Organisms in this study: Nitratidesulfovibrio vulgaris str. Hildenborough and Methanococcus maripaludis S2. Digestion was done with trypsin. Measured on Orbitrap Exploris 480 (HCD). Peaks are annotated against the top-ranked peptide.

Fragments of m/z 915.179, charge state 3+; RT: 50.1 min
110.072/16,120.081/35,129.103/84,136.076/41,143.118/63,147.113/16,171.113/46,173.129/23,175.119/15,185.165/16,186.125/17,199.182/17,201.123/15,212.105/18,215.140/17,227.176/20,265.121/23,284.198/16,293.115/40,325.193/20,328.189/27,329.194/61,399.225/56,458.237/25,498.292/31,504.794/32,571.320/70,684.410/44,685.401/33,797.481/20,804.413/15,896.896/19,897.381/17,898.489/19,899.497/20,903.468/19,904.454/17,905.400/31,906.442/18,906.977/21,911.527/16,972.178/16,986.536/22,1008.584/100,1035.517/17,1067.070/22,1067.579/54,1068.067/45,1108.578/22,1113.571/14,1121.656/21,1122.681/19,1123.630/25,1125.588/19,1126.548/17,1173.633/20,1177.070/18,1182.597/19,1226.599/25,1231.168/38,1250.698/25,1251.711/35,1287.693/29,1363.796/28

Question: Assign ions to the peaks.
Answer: y(1) +R = 175.119, y(3) +PG = 329.194, y(4) +E = 458.237, y(5) +L = 571.320, y(6) +I = 684.410, y(7) +L = 797.481, y(8) +N = 911.527, y(9) +P = 1008.584, y(9)²⁺ = 504.794, y(10) +L = 1121.656, y(11) +E = 1250.698, y(12) +I = 1363.796, y(18)²⁺ = 1067.070, b(2) +AV = 171.113, b(3) +L = 284.198, b(4) +D = 399.225, b(5) +V = 498.292, b(8) +IYE = 903.468, a(2) = 143.118, int(GK) = 186.125, int(LI-CO) = 199.182, int(PN) = 212.105, int(LI) = 227.176, int(YE-CO) = 265.121, int(YE) = 293.115, int(VLD) = 328.189, imm(Y) = 136.076, y(18)²⁺ 13C = 1067.579, y(11) 13C = 1251.711

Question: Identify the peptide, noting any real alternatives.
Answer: AVLDVIYEYEGKIELPNLILEPGR (0.90)

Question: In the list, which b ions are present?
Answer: b2, b3, b4, b5 and b8.

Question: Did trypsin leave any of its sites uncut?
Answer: Number missed: 1, directly after K12.